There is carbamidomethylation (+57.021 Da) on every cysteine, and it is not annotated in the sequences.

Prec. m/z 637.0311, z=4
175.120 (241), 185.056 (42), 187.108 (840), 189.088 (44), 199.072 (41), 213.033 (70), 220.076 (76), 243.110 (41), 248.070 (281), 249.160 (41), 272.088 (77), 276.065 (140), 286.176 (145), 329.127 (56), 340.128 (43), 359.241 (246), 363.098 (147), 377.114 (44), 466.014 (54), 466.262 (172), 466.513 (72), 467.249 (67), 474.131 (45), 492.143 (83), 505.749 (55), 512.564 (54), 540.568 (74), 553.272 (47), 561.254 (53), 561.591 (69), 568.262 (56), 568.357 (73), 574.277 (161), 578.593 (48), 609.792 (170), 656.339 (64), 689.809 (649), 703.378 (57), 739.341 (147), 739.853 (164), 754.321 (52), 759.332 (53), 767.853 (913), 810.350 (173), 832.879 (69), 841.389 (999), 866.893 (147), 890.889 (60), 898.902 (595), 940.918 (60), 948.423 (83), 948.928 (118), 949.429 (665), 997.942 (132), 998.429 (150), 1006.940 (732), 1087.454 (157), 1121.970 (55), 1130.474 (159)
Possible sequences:
1. SVVSCDTDFGVCAHCYGRDLAR, 99%
Modified residues: only the fixed ones | Elemental formula: C104H161N33O36S3 | Calculated monoisotopic mass: 2544.0944 Da | Error: +0.3 ppm | Bonds covered: 14 of 21 | Order not shown by the fragments: S1-V2, S4-C5, C15-D19, L20-A21
Annotated peaks:
841.389  y14^2
767.853  y13^2
187.108  b2
1006.940  y17^2
949.429  y16^2
689.809  y11^2
898.902  y15^2
248.070  internal-SC
359.241  y3
175.120  y1
609.792  y10^2
574.277  y9^2
1130.474  y19^2
998.429  y17-NH3^2
363.098  internal-SCD
739.341  y12^2
286.176  b3
276.065  internal-CD
997.942  y17-H2O^2
492.143  internal-CDTD
220.076  internal-SC-CO
561.591  y14^3+i
832.879  y14-NH3^2
940.918  y16-NH3^2
505.749  y8^2
1121.970  y19-NH3^2
561.254  y14^3
759.332  y13-NH3^2
377.114  internal-CDT

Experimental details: Cleaved with trypsin. Fragmentation by HCD; spectra measured on Q Exactive.